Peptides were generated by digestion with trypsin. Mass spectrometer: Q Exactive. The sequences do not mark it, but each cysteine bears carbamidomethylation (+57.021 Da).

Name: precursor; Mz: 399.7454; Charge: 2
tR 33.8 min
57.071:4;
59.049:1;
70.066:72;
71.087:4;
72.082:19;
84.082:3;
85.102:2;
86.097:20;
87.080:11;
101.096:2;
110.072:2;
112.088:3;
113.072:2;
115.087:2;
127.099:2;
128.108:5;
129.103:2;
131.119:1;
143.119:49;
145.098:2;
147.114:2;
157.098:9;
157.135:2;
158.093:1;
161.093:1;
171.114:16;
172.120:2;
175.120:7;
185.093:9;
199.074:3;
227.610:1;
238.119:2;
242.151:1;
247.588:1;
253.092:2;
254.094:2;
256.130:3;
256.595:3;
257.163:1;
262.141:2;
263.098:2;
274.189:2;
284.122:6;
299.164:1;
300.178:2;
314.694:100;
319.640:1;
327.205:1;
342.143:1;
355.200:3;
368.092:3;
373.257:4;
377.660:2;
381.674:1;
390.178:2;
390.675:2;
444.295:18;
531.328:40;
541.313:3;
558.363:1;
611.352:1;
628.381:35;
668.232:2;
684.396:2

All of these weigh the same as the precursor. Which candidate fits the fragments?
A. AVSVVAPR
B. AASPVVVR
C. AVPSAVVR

C. Matched ions (b and y): 4 for A, 3 for B and 9 for C.

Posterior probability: 99%
Peak annotations: imm. P 70.066, imm. V 72.082, imm. R-NH3 112.088, a(2) 143.119, internal PS-CO 157.098, y(1)-NH3 158.093, b(2) 171.114, y(1) 175.120, internal PS 185.093, internal PSA-H2O 238.119, internal PSA 256.130, y(2)-NH3 257.163, y(2) 274.189, y(6)++ 314.694, a(4) 327.205, b(4) 355.200, y(3) 373.257, y(4) 444.295, y(5) 531.328, y(6)-NH3 611.352, y(6) 628.381